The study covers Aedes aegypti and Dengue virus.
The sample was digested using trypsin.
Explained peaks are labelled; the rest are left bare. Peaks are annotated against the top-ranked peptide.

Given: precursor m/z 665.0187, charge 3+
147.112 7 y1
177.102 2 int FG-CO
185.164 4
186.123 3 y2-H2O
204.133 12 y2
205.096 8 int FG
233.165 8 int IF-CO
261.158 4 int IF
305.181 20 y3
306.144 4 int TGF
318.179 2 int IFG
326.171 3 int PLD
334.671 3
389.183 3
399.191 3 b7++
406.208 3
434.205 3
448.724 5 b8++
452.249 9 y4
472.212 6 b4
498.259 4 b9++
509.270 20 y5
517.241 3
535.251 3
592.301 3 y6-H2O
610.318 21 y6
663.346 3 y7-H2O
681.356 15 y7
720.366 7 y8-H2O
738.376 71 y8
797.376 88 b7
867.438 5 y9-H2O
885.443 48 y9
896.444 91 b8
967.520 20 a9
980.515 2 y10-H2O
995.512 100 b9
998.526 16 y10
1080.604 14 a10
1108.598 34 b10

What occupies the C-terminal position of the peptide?
Lysine, written K.

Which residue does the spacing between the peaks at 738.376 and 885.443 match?
The interval measures 147.067 and matches phenylalanine (F), residue mass 147.068.

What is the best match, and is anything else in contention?
[+42.0106]-SADRPLDVVIFGATGFTGK
Confidence: high
Other contenders: nothing close

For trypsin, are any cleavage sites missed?
There are none.